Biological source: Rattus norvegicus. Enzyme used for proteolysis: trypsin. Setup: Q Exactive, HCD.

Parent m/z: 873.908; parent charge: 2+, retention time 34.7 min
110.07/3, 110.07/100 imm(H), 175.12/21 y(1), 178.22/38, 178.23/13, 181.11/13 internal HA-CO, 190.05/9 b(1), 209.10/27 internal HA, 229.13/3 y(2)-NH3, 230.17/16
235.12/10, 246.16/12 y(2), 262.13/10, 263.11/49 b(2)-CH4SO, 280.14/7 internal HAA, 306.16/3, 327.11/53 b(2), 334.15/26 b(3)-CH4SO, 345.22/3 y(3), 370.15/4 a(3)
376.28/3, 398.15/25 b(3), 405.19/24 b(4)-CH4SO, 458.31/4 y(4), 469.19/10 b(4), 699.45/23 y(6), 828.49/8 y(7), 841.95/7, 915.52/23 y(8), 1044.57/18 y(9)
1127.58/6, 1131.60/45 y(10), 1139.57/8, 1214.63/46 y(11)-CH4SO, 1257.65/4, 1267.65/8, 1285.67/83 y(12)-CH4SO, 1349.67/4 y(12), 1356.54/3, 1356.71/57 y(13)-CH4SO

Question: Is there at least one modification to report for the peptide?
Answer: Yes, as follows: acetylation on the N-terminus, oxidation on M1 and oxidation on M5.

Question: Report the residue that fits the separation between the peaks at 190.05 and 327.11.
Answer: The distance between the peaks is 137.06, which fits the residue mass of histidine (H), 137.06.

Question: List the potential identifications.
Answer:
- (ac)-M(ox)HAAM(ox)SESELQLVAR (99%)

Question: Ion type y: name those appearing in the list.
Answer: y1, y2, y3, y4, y6, y7, y8, y9, y10 and y12.